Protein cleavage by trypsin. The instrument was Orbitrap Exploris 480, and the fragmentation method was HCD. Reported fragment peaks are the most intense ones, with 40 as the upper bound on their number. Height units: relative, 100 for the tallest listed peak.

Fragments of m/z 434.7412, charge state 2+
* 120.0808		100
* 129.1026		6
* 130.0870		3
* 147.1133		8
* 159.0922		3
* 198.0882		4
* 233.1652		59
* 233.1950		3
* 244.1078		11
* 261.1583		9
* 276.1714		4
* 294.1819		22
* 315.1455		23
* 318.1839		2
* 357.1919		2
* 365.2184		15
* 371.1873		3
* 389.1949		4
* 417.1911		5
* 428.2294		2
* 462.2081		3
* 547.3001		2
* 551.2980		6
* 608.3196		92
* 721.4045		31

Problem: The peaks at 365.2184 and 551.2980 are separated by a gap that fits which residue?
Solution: With a residue mass of 186.0793, tryptophan (W) matches the gap of 186.0796.

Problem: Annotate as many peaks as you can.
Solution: 147.1133 [y1], 294.1819 [y2], 365.2184 [y3], 551.2980 [y4], 608.3196 [y5], 721.4045 [y6], 261.1583 [b2], 318.1839 [b3], 129.1026 [y1-H2O], 130.0870 [y1-NH3], 276.1714 [y2-H2O], 233.1652 [a2], 244.1078 [internal GW], 315.1455 [internal GWA], 357.1919 [internal LGW], 428.2294 [internal LGWA], 120.0808 [imm. F], 159.0922 [imm. W]

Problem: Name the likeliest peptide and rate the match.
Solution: FLGWAFK (very high, 99%)